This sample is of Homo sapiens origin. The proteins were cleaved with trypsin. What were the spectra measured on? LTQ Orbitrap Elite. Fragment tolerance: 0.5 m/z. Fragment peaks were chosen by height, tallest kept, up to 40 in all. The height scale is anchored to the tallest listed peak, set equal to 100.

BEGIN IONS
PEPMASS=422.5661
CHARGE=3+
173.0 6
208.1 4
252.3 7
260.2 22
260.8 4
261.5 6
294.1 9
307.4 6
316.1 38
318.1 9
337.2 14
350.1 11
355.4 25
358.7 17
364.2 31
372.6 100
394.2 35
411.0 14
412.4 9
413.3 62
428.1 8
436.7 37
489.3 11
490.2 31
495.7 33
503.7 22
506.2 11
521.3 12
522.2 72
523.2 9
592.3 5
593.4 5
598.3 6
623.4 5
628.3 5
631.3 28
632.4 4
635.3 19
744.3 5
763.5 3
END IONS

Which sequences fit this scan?
R(+6.02)PDQQLQGEGK(+4.03) (confidence 0.99)

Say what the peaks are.
208.1 = y2 +GK(+4.03), 337.2 = y3 +E, 394.2 = y4 +G, 522.2 = y5 +Q, 261.5 = y5(2+), 635.3 = y6 +L, 318.1 = y6(2+), 763.5 = y7 +Q, 503.7 = y9(2+) +DQ, 260.2 = b2 +R(+6.02)P, 252.3 = b4(2+) +DQ, 631.3 = b5 +Q, 316.1 = b5(2+), 744.3 = b6 +L, 372.6 = b6(2+), 436.7 = b7(2+) +Q, 523.2 = y5 13C, 632.4 = b5 13C

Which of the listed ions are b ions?
b2, b4, b5, b6 and b7.

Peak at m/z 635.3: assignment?
The identity of the m/z 635.3 peak is y6: the last 6 residues (LQGEGK), charge 1+.

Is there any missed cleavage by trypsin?
None present.